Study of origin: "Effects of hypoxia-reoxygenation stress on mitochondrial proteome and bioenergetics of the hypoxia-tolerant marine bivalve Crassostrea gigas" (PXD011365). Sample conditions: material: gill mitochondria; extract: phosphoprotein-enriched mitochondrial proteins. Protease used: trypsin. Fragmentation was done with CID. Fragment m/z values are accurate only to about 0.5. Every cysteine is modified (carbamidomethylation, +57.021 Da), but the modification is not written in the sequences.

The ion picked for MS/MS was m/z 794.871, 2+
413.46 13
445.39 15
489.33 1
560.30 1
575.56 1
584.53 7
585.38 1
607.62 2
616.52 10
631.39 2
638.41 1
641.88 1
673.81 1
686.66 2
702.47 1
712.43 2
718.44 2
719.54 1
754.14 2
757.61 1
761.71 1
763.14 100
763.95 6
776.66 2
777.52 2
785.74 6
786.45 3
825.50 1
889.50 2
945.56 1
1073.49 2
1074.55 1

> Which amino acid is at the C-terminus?
R, arginine.

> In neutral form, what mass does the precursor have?
1587.727 Da, which is the difference m/z − 1.00728 multiplied by 2.

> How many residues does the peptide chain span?
The peptide is 14 residues long.

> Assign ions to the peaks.
  445.39 y8^2
  616.52 y11^2
  607.62 y11-H2O^2

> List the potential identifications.
(ac)-AEDQVDGLGM(ox)SRPR [99%]

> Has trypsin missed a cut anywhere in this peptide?
No.